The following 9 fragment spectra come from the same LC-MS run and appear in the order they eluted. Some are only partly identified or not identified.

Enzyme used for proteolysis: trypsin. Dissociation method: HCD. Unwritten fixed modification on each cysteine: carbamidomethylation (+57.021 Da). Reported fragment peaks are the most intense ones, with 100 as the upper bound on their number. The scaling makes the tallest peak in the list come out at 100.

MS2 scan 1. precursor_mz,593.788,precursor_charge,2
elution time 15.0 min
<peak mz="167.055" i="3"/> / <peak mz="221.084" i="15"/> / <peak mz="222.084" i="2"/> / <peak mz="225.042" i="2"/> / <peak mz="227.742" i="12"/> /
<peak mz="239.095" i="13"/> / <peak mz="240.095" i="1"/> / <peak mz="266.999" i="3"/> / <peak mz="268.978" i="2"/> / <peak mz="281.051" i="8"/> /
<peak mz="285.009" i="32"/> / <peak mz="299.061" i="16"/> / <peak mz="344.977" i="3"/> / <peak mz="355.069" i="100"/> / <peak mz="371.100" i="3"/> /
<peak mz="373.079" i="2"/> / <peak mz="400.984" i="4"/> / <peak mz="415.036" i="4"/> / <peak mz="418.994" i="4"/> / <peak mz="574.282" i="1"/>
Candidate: IQENQPENSK
Confidence in the match: 60%
Precursor neutral mass: 1185.561 Da
Annotated peaks: 574.28: y5

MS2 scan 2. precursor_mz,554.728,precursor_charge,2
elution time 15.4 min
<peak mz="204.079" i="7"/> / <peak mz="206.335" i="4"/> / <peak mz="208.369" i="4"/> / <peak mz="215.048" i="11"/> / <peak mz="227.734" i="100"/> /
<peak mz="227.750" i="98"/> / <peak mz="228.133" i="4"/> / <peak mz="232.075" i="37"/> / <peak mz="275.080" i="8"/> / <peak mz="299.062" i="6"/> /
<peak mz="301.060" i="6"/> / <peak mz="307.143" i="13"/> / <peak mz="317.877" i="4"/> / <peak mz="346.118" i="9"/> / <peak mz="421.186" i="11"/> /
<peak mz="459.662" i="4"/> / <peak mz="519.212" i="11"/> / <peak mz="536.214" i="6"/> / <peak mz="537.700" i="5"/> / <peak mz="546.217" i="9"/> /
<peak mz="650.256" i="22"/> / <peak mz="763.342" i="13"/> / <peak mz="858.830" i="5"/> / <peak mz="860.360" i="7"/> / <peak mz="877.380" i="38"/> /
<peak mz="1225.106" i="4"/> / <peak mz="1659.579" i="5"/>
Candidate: ACNLNDNCK
Confidence in the match: 99%
Elemental formula: C41H69N15O17S2 | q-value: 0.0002 | Precursor neutral mass: 1107.441 Da
Annotated peaks: 204.08: a2, 228.13: NL internal, 232.08: b2, 275.08: CN internal, 307.14: y2, 346.12: b3, 421.19: y3, 519.21: y8^2+, 536.21: y4, 546.22: p-NH3^2+, 650.26: y5, 763.34: y6, 860.36: y7-NH3, 877.38: y7

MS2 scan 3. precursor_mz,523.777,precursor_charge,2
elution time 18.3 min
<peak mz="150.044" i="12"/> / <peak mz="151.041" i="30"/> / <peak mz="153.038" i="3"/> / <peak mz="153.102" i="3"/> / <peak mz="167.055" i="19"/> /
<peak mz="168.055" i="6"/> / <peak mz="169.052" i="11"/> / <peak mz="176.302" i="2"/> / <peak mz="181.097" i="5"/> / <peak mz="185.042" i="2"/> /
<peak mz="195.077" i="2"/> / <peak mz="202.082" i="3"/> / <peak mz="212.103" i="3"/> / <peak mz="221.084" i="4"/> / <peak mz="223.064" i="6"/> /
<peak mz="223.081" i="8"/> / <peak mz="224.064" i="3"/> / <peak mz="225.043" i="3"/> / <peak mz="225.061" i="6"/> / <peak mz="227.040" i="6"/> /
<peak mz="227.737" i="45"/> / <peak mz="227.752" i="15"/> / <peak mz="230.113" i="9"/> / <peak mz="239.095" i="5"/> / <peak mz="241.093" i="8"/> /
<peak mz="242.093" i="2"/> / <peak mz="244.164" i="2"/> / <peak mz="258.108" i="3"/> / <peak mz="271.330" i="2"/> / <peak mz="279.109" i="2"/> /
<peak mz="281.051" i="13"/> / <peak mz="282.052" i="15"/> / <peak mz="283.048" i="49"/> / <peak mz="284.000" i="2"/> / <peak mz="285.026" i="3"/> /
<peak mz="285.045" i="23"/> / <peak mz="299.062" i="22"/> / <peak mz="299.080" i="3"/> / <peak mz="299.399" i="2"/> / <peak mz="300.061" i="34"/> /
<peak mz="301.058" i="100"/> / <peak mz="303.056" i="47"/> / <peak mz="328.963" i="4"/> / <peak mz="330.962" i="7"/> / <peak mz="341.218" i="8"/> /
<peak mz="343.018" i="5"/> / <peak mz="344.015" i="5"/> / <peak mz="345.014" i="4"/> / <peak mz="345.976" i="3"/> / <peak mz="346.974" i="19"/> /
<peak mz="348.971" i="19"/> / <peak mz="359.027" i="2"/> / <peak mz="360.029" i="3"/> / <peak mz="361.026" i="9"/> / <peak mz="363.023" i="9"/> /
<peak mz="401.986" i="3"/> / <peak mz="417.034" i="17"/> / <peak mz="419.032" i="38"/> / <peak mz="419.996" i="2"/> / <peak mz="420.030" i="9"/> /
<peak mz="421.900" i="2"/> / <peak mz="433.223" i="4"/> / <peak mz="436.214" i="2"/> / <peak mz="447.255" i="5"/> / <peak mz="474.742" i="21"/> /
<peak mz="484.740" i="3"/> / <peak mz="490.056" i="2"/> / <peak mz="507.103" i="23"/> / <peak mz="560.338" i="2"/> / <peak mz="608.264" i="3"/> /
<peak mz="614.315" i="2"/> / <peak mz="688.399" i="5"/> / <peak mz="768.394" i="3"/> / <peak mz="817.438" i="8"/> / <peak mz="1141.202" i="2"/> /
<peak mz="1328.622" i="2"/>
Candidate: TQEQISNVK
Confidence in the match: 90%
Elemental formula: C43H75N13O17 | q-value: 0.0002 | Precursor neutral mass: 1045.539 Da
Annotated peaks: 212.10: b2-H2O, 230.11: b2, 447.26: y4, 560.34: y5, 688.40: y6, 817.44: y7

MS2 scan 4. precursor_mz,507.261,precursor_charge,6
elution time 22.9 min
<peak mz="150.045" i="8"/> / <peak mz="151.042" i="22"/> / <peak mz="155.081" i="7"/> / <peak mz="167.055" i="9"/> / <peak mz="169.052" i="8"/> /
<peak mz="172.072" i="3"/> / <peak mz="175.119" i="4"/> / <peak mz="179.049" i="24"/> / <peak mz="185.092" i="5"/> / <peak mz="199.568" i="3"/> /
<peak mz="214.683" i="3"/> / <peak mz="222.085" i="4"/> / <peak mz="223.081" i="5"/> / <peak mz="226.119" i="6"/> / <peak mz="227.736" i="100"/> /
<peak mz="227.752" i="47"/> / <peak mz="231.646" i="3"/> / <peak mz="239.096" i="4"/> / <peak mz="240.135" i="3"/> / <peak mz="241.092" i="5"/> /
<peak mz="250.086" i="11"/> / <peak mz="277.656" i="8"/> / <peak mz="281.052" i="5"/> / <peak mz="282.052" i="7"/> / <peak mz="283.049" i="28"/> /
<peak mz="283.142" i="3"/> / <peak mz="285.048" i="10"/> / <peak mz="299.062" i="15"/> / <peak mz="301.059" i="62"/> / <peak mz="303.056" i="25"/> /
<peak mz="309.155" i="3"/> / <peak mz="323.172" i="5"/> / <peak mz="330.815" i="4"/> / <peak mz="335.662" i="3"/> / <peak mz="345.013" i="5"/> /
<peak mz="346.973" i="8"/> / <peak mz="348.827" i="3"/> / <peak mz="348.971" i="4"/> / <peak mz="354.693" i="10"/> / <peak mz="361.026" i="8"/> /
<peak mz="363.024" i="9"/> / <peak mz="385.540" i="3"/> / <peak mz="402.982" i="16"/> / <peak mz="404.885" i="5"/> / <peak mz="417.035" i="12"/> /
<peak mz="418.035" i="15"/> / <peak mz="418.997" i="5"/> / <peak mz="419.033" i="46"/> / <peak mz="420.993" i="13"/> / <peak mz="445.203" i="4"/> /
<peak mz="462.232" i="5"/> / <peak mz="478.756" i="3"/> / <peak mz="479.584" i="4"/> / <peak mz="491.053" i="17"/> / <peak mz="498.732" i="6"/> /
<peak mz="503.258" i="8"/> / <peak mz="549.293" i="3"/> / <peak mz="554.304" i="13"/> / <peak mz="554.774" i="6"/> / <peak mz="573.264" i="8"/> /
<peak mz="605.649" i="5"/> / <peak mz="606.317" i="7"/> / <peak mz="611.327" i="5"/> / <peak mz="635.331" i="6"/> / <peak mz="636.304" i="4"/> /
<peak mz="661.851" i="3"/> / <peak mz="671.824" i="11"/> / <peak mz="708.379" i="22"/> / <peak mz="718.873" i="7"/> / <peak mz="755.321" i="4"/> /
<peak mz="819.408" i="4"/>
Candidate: QTSQQPAGPPAQQRPPPQGGPPQPGPGPQR
Confidence in the match: 60%
Precursor neutral mass: 3037.522 Da
Annotated peaks: 175.12: y1, 277.66: y5^2+, 354.69: y7^2+, 445.20: b4, 554.30: y5, 573.26: b5, 611.33: y6, 708.38: y7, 819.41: y8-NH3

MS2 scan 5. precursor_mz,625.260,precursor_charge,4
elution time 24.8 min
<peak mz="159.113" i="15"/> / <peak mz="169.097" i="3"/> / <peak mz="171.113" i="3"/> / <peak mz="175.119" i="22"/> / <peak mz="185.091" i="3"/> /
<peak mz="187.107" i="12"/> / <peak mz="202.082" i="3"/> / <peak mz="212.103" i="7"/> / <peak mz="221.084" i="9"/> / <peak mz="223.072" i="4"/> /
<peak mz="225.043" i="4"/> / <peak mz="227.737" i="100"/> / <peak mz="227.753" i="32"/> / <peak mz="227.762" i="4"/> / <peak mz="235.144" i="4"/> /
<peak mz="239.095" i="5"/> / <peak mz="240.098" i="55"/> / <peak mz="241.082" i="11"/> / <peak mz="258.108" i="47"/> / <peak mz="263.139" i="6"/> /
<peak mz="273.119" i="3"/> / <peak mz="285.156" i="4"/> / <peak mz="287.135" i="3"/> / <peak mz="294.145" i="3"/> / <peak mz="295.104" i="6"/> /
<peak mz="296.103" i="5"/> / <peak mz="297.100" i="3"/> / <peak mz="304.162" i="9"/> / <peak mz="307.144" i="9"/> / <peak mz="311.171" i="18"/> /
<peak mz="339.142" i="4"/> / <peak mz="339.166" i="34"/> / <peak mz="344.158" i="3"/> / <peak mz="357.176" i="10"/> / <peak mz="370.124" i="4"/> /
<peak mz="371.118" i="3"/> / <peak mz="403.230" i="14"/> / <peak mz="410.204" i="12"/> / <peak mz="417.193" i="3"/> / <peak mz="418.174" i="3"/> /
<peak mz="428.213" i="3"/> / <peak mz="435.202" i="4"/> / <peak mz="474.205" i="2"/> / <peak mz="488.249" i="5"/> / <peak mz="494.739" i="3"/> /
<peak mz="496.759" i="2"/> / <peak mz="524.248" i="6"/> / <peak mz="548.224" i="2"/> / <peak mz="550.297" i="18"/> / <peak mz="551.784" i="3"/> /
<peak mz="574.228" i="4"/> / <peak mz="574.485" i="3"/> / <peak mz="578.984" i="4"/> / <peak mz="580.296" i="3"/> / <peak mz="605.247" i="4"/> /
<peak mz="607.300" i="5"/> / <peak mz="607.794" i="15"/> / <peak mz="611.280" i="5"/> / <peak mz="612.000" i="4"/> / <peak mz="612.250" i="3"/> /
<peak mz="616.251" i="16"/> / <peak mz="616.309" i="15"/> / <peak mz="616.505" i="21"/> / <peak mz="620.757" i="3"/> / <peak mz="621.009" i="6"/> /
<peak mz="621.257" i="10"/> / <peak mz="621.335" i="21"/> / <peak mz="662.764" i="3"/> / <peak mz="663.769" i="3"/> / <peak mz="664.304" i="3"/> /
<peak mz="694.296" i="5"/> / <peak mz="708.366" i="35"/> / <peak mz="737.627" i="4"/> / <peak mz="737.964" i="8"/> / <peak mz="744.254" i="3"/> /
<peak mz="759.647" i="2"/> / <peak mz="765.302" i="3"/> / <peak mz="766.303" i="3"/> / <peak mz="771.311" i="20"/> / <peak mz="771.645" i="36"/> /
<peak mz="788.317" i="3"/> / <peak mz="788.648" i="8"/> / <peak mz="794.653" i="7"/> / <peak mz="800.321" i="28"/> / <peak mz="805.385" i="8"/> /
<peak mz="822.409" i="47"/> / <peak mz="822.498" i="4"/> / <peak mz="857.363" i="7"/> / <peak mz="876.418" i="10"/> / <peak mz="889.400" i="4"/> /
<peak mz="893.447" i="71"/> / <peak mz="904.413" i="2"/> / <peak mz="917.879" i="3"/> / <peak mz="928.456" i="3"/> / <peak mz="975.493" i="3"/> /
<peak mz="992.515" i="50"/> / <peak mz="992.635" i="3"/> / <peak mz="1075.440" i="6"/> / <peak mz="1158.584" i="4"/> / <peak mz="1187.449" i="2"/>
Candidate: VSTCTDHELENHSMYCVQCK
Confidence in the match: 90%
Elemental formula: C100H156N30O37S4 | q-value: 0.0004 | Precursor neutral mass: 2497.011 Da
Annotated peaks: 159.11: a2, 169.10: b2-H2O, 187.11: b2, 307.14: y2, 339.14: y5-NH3^2+, 417.19: y3-H2O, 418.17: y3-NH3, 435.20: y3, 620.76: p-H2O^4+, 621.01: p-NH3^4+, 621.26: p-NH3^4+ isotope, 663.77: y10^2+, 694.30: y5, 737.63: y17^3+, 737.96: y17^3+ isotope, 771.31: y18^3+, 771.65: y18^3+ isotope, 800.32: y19^3+, 857.36: y6, 917.88: y14^2+, 1075.44: y8
Further peaks fit a co-eluting peptide: EQVANSAFVER (2+), giving 175.12: y1, 258.11: b2, 304.16: y2, 357.18: b3, 403.23: y3, 428.21: b4, 550.30: y4, 621.34: y5, 708.37: y6, 822.41: y7, 893.45: y8, 992.52: y9

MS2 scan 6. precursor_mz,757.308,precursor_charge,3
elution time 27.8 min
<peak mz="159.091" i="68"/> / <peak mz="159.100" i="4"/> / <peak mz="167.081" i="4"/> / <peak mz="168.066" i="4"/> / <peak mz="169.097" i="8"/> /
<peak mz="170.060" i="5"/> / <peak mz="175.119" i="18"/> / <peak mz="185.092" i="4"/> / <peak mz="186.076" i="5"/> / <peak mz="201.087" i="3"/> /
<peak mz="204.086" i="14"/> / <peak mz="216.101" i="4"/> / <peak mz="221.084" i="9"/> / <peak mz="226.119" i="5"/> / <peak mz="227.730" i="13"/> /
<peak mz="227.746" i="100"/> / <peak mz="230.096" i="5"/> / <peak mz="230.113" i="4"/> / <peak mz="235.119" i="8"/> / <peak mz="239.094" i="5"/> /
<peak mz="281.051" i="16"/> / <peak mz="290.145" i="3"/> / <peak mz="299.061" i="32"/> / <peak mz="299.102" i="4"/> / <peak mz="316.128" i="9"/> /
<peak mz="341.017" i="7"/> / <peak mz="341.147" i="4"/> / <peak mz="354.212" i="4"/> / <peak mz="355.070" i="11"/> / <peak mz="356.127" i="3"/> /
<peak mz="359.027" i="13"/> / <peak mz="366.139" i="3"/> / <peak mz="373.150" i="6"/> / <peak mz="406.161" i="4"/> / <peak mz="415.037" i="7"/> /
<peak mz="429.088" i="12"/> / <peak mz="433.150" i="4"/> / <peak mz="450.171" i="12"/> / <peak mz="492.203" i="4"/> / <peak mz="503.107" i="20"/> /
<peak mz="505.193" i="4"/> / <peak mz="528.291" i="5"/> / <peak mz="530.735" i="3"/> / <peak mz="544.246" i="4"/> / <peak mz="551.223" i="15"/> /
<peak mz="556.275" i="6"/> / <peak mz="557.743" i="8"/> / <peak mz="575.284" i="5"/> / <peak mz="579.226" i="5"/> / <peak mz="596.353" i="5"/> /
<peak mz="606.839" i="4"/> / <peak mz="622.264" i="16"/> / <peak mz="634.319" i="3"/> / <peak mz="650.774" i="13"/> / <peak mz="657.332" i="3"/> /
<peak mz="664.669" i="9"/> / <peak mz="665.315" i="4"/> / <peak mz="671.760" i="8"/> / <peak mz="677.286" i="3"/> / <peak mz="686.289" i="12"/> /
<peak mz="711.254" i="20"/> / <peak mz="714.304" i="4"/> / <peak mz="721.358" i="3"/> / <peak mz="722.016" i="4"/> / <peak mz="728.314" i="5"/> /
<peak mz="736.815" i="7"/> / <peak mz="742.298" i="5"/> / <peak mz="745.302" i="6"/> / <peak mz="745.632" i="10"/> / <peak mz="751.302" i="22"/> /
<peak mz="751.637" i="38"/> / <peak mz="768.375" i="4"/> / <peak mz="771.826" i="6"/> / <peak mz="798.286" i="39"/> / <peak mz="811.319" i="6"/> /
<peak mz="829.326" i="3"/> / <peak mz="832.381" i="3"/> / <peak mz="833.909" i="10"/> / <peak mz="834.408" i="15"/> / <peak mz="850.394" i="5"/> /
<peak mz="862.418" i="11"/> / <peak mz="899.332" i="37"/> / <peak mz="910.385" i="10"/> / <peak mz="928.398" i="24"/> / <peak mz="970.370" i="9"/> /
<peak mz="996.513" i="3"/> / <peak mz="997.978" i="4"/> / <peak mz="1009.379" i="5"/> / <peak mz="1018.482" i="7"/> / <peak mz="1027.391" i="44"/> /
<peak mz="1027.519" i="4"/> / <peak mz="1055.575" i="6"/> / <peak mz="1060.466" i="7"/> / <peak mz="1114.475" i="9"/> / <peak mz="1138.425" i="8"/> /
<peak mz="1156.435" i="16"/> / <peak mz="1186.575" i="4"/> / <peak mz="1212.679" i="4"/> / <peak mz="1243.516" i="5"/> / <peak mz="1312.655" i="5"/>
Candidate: CPPHSYSVWEGATSCTCDR
Confidence in the match: 99%
Elemental formula: C93H136N28O33S3 | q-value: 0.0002 | Precursor neutral mass: 2268.902 Da
Annotated peaks: 159.09: Imm-W, 175.12: y1, 230.10: a2, 230.11: GAT internal, 235.12: PH internal, 290.15: y2, 316.13: WE internal, 356.13: y5^2+, 373.15: WEG internal, 406.16: b7-H2O^2+, 433.15: y3-NH3, 450.17: y3, 492.20: b4, 505.19: y9-H2O^2+, 551.22: y4, 557.74: b9^2+, 622.26: b10^2+, 650.77: b11^2+, 671.76: y11^2+, 677.29: b12-H2O^2+, 686.29: b12^2+, 711.25: y5, 714.30: a6, 736.82: b13^2+, 742.30: b6, 751.30: p-H2O^3+, 751.64: p-NH3^3+, 798.29: y6, 811.32: b7-H2O, 829.33: b7, 899.33: y7, 910.39: b8-H2O, 928.40: b8, 970.37: y8, 1009.38: y9-H2O, 1027.39: y9, 1114.48: b9, 1138.43: y10-H2O, 1156.44: y10, 1243.52: b10

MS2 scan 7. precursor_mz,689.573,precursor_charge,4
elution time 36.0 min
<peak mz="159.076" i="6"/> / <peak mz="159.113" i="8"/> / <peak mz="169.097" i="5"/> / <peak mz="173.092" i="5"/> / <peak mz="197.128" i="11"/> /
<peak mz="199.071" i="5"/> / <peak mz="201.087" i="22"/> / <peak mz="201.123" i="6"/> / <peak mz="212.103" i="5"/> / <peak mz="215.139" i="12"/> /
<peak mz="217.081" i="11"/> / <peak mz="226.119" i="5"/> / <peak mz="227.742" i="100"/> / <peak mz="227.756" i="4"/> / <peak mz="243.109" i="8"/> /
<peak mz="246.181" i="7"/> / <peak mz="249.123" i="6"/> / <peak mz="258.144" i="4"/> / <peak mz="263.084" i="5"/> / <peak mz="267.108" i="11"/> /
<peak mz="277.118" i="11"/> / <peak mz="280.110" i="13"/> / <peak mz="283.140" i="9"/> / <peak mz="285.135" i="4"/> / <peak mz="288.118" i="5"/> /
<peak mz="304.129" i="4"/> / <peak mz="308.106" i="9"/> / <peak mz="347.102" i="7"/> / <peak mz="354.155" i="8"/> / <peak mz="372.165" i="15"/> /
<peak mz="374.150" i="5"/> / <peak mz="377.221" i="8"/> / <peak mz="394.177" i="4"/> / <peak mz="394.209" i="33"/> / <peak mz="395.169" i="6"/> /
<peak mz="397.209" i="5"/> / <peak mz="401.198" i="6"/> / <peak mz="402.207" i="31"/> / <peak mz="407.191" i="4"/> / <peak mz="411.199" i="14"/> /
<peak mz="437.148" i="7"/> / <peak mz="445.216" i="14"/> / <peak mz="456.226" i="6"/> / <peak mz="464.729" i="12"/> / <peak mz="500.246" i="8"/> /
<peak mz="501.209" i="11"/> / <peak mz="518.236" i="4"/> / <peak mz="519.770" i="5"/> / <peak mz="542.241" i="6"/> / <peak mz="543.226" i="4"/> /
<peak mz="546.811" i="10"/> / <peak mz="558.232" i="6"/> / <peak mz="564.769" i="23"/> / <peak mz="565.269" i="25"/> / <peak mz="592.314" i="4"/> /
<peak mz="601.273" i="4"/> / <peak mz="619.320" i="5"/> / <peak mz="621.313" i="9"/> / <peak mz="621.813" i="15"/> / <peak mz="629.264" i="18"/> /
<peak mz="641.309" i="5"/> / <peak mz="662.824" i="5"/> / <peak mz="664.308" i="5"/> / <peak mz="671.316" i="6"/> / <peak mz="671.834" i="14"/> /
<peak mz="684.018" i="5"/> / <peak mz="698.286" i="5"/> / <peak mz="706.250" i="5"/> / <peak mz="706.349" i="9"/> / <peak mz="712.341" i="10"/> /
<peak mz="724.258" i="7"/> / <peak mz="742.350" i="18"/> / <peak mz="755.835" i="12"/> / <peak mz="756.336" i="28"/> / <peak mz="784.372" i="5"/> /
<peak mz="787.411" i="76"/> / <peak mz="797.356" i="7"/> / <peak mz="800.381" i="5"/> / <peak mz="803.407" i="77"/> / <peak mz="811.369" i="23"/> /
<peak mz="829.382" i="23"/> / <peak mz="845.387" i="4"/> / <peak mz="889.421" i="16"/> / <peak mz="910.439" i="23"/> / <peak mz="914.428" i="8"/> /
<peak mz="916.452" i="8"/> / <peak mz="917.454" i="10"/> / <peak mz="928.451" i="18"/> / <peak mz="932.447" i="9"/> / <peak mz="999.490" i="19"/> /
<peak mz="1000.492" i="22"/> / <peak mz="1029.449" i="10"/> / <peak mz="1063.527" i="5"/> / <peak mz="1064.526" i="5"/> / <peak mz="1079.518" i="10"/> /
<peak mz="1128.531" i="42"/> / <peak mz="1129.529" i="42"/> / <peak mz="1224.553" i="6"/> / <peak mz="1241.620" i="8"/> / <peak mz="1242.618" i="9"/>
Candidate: AYHEQLSVAEITSSCFEPNSQMVK
Confidence in the match: 99%
Elemental formula: C118H183N31O41S2 | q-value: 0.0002 | Precursor neutral mass: 2754.263 Da
Annotated peaks: 246.18: y2, 258.14: SVA internal, 354.16: b3-H2O, 372.17: b3, 377.22: y3, 395.17: HEQ internal, 402.21: y7^2+, 437.15: CFE internal, 464.73: b8^2+, 500.25: b9^2+, 501.21: b4, 558.23: YHEQ internal, 564.77: b10^2+, 565.27: b10^2+ isotope, 592.31: y5, 601.27: a5, 621.31: b11^2+, 629.26: b5, 662.82: b12-H2O^2+, 671.83: b12^2+, 706.35: y6, 742.35: b6, 803.41: y7, 811.37: b7-H2O, 829.38: b7, 910.44: b8-H2O, 928.45: b8, 932.45: y8, 999.49: b9, 1000.49: b9 isotope, 1079.52: y9, 1128.53: b10, 1129.53: b10 isotope, 1241.62: b11, 1242.62: b11 isotope

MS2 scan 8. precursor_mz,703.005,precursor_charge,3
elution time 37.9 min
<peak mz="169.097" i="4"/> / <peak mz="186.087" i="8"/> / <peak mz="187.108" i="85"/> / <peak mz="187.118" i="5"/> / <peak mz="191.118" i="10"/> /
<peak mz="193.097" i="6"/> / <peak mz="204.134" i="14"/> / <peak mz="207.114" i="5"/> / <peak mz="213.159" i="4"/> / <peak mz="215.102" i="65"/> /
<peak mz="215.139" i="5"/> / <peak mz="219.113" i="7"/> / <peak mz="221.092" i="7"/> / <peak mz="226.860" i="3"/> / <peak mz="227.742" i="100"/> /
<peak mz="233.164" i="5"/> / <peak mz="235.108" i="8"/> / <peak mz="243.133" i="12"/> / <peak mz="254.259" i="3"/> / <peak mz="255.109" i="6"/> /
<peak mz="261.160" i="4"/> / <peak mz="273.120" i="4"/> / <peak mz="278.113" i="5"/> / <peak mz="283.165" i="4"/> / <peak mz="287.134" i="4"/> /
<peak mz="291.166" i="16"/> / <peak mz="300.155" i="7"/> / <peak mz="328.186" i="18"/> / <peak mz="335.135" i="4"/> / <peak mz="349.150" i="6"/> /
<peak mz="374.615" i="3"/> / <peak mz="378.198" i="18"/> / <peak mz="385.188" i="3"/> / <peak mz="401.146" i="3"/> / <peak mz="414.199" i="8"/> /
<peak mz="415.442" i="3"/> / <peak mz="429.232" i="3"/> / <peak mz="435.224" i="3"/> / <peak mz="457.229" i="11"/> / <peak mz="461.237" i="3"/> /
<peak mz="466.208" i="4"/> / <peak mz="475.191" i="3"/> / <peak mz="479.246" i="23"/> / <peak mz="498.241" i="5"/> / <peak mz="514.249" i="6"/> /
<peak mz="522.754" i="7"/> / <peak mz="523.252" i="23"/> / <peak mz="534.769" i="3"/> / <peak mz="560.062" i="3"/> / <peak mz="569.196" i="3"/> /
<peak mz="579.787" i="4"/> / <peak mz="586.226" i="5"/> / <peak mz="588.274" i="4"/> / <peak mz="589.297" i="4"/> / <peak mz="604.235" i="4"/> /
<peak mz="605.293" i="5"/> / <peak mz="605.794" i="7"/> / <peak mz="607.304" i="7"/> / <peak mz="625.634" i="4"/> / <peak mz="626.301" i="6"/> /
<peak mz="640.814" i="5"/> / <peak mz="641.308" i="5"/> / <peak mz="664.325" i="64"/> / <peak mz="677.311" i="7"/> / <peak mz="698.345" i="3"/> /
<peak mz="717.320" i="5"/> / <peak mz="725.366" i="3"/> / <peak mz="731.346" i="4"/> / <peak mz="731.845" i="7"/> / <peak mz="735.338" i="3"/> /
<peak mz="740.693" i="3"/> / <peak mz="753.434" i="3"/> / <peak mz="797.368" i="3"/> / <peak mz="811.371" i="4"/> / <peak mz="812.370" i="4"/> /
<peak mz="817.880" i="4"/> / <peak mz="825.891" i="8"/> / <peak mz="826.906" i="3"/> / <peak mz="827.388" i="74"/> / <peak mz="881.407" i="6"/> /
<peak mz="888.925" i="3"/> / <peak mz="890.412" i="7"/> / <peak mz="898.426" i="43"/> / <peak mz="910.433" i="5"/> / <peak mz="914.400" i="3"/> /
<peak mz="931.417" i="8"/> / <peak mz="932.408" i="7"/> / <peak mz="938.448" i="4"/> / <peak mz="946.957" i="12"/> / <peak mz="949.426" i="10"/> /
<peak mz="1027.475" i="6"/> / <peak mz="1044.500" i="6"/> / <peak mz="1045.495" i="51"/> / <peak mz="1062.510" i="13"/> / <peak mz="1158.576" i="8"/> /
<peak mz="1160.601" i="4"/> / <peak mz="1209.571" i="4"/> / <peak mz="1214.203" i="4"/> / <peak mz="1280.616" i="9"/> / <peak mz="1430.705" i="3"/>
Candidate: DVLEGYNGTIFAYGQTSSGK
Confidence in the match: 99%
Elemental formula: C93H139N23O33 | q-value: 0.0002 | Precursor neutral mass: 2105.993 Da
Annotated peaks: 186.09: GQ internal, 187.11: a2, 191.12: FA-CO internal, 193.10: GY-CO internal, 204.13: y2, 207.11: AY-CO internal, 213.16: VL internal, 215.10: b2, 215.14: TI internal, 219.11: FA internal, 221.09: GY internal, 233.16: IF-CO internal, 235.11: AY internal, 243.13: LE internal, 255.11: NGT-H2O internal, 261.16: IF internal, 273.12: NGT internal, 278.11: YN internal, 287.13: GQT internal, 291.17: y3, 300.16: LEG internal, 328.19: b3, 335.14: GYN internal, 349.15: YGQ internal, 378.20: y4, 414.20: y8^2+, 429.23: a4, 457.23: b4, 461.24: y5-H2O, 479.25: y5, 514.25: b5, 523.25: y10^2+, 579.79: y11^2+, 589.30: y6-H2O, 607.30: y6, 664.33: y7, 677.31: b6, 825.89: y16^2+, 827.39: y8, 881.41: y9-NH3, 890.41: y17^2+, 898.43: y9, 931.42: b9-H2O, 938.45: y18-NH3^2+, 946.96: y18^2+, 949.43: b9, 1027.48: y10-H2O, 1044.50: b10-H2O, 1045.50: y10, 1062.51: b10, 1158.58: y11, 1209.57: b11, 1280.62: b12

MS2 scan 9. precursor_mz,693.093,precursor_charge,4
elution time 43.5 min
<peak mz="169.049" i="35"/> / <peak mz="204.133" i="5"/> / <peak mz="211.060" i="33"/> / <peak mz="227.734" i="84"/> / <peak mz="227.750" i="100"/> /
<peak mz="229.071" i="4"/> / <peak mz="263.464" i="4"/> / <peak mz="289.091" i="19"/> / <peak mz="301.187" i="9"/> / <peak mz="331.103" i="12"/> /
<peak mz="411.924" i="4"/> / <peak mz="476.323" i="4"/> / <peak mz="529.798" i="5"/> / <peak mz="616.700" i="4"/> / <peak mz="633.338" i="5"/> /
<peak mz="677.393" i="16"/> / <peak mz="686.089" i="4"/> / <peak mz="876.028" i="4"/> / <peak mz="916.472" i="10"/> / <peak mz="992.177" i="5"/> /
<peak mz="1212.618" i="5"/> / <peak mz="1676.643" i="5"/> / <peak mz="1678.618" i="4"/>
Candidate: TSASIGSLCADARMYGVLPWNAFPGK
Confidence in the match: 60%
Precursor neutral mass: 2768.343 Da
Annotated peaks: 204.13: y2, 301.19: y3, 633.34: y6, 916.47: y8